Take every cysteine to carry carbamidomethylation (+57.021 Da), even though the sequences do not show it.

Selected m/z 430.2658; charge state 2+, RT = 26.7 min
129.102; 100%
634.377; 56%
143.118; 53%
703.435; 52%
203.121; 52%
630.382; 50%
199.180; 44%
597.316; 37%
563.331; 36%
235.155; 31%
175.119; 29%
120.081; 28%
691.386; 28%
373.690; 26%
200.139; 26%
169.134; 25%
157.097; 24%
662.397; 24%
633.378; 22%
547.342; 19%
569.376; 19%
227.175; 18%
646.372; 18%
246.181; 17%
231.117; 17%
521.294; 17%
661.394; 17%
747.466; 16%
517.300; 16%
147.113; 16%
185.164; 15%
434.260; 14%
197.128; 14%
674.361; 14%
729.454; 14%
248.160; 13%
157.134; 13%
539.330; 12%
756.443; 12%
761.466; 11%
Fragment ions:
mz,ion
147.113,y1 +K
434.260,y4 +SLS
547.342,y5 +I
703.435,y7 +GV
157.097,b2 +GV
129.102,a2
Ranking:
* GVGVISLSK (very high)
Theoretical neutral mass: 858.5175 Da; Error: -0.5 ppm; Share of listed intensity explained: 21%; Bonds covered: 4 of 8; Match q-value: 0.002

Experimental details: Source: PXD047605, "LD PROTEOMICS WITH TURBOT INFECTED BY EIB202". The sample under study is from Scophthalmus maximus. Experimental condition: material: liver lipid droplets; time: 48 hours post-injection; treatment: PBS injection (control). Digestion was done with trypsin. Spectra were acquired by HCD fragmentation; the instrument was Q Exactive HF.